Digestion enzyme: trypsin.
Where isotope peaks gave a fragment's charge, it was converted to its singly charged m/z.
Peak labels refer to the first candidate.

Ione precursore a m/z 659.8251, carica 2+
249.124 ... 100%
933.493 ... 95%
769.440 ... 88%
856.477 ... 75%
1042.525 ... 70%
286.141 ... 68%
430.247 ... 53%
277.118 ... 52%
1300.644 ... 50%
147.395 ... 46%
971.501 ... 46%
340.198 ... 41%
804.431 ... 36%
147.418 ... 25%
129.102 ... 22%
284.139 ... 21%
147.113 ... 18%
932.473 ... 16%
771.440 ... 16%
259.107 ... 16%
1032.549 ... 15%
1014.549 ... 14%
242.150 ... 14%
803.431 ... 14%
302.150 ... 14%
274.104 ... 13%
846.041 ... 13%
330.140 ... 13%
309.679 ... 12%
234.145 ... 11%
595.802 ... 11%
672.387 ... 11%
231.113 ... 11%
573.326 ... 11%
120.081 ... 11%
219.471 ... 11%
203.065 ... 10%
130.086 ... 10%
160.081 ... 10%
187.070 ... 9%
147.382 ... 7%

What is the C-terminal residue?
Residue: lysine (K).

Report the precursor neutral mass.
With 1.00728 as the proton mass, (m/z − 1.00728) × 2 = 1317.636 Da.

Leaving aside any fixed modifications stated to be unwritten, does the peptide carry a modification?
None.

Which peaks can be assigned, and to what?
mz,ion
120.081,imm F
129.102,y1-H2O
130.086,y1-NH3
147.113,y1
249.124,a2
259.107,b2-H2O
274.104,internal ADS
277.118,b2
284.139,internal PW
340.198,internal PNK
430.247,y3
672.387,y5
769.440,y6
856.477,y7
971.501,y8
1042.525,y9

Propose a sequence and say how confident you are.
1) EFADSPNKPWK	0.99

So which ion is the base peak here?
m/z 249.124 is labelled a2, which refers to the first 2 residues (EF), charge 1+, minus CO.